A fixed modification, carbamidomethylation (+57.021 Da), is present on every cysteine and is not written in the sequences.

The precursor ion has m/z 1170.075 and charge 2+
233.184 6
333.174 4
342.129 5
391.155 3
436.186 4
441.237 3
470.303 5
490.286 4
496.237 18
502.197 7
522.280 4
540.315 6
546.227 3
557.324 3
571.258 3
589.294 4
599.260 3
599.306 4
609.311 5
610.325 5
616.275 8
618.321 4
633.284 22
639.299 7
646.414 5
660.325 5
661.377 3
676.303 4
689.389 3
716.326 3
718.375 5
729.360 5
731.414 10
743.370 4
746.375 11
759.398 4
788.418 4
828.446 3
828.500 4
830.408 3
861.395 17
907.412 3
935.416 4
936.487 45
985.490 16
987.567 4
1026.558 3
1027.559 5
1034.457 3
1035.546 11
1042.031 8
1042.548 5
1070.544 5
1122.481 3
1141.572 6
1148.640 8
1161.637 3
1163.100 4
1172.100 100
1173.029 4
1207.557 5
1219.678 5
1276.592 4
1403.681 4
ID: EAGFDIIDGDSAIVPVMLYDAK (fairly high, 90%)
Calculated monoisotopic mass: 2338.1403 Da | Cleavages seen: 9 of 21 | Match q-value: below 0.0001 | Order not fixed by the main ion series: E1-I6, G9-S11, P15-L18, D20-K22
Explained peaks: y8 = 936.49; b6 = 633.28; y4 = 496.24; b8 = 861.40; y9 = 1035.55; b7 = 746.38; y10 = 1148.64; b5-H2O = 502.20; a7 = 718.38; y11 = 1219.68; y3 = 333.17; b14 = 1403.68

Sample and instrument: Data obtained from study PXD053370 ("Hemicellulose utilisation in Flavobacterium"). organism=Flavobacterium sp. F52. Sample details: strain: DSM2064 (UW101); material: whole cells; medium: minimal A medium with xyloglucan. The proteins had been digested by trypsin. What were the spectra measured on? Orbitrap Fusion.